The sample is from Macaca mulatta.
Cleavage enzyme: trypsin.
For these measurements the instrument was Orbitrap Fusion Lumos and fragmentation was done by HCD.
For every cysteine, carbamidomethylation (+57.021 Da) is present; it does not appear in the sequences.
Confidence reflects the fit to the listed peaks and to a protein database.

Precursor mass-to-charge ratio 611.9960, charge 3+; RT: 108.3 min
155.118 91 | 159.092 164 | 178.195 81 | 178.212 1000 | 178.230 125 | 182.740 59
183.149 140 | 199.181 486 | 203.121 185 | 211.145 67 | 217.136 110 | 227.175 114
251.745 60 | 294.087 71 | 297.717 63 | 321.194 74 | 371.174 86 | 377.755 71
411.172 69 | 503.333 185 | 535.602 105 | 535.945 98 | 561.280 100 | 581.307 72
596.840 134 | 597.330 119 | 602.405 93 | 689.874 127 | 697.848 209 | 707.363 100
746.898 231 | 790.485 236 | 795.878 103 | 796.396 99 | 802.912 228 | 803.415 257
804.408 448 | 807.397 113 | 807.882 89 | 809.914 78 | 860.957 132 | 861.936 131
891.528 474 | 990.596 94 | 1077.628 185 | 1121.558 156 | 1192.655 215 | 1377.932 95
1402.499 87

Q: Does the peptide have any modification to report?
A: Nope.

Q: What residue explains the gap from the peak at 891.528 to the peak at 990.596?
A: Taking the difference yields 99.068, in agreement with valine (V), residue mass 99.068.

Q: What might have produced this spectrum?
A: LLDNWDSVTSTVSKLR, 99%

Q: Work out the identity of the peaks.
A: 159.092 imm(W), 199.181 a(2), 227.175 b(2), 503.333 y(4), 596.840 y(11)(2+), 602.405 y(5), 689.874 y(12)(2+), 746.898 y(13)(2+), 790.485 y(7), 795.878 y(14)-17(2+), 804.408 y(14)(2+), 860.957 y(15)(2+), 891.528 y(8), 990.596 y(9), 1077.628 y(10), 1192.655 y(11)

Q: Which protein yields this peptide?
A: Apolipoprotein A-I (APOA1, F7FQM7), residues 70 to 85.